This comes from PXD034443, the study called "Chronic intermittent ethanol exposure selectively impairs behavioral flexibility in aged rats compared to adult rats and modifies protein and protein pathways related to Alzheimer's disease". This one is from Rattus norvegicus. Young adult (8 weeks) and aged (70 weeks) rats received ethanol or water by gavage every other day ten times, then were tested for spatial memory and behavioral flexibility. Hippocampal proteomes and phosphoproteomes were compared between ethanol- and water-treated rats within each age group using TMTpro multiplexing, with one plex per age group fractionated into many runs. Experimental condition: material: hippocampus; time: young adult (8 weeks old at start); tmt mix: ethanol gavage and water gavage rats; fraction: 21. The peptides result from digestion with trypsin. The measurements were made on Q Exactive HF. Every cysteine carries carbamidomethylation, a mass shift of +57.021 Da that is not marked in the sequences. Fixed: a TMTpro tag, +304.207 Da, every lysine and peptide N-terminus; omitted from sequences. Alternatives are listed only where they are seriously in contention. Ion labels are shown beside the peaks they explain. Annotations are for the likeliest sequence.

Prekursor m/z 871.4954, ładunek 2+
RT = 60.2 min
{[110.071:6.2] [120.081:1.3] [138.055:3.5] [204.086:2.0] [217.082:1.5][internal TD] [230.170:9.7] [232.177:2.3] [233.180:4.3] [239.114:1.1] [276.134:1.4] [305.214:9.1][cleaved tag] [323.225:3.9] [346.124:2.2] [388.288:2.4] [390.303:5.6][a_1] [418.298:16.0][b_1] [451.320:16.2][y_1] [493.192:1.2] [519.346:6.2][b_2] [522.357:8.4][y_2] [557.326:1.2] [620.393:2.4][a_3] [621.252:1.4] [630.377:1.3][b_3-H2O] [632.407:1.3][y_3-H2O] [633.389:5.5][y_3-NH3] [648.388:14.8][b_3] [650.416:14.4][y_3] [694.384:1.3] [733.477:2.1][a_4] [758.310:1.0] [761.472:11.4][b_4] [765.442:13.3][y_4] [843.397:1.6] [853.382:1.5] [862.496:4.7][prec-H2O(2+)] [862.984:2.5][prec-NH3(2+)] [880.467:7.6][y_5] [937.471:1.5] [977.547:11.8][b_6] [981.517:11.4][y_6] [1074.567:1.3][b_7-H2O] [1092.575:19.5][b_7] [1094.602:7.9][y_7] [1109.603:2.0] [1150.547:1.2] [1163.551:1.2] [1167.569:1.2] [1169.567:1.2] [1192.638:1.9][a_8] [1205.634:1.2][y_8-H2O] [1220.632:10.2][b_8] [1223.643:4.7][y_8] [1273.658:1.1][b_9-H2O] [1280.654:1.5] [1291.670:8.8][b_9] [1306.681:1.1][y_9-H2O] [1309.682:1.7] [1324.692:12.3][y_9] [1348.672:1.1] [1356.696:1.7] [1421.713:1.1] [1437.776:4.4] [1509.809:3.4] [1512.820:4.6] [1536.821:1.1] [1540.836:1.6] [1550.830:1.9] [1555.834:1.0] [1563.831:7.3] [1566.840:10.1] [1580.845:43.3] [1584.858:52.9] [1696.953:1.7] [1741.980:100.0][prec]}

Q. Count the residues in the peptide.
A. It has 10 residues.

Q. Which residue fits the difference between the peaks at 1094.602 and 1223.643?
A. The spacing comes out at 129.041. That corresponds to glutamate (E), residue mass 129.043.

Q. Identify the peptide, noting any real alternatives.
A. LTELTDDQAK, confident, 99%

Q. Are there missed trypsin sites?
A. None.